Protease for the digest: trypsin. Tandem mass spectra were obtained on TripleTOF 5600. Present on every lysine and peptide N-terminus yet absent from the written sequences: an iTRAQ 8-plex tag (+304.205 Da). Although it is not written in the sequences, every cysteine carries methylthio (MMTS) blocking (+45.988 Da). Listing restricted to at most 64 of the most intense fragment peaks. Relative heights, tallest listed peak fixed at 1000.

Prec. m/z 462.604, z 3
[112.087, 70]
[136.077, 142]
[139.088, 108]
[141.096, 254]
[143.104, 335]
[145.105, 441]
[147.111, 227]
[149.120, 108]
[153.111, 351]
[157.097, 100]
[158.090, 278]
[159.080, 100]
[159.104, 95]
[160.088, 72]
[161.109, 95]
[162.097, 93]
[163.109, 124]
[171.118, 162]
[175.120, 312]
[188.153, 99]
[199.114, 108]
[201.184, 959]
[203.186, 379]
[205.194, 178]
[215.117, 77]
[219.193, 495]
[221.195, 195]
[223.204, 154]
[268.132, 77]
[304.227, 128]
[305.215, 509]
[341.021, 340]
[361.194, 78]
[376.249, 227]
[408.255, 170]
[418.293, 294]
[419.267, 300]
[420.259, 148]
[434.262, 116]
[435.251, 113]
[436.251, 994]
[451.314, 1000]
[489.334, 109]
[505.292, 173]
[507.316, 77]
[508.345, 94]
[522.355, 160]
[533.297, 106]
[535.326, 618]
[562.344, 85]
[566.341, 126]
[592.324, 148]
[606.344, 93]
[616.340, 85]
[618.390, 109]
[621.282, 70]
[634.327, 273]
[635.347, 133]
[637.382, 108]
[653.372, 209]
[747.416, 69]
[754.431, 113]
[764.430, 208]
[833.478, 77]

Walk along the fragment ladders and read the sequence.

With a charge of 3+, the precursor at m/z 462.604 amounts to 1384.790 Da as a neutral molecule.

y ions read from the C-terminal end; the starting point is water plus a proton (19.018):
y1 451.314: +432.296 = K(+304.21)
y2 566.341: +115.027 = D
y3 653.372: +87.031 = S
y4 754.431: +101.059 = T
What is left from the last y ion to MH+: 631.37 = a gap of unknown composition

The b-ion series, read from the N-terminus, with a start of 1.007 (one proton):
b1 436.251: +435.244 = M with the terminal +304.21
b2 535.326: +99.075 = V

b 535.326 plus y 754.431 differs from the neutral mass plus two protons by 97.05 = P

Matched peptide: MVPTSDK. Calculated mass: 1384.785 Da.

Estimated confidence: secure, 99%
Peak assignments: 451.314 is y1, 566.341 is y2, 653.372 is y3, 754.431 is y4, 436.251 is b1, 535.326 is b2, 408.255 is a1, 507.316 is a2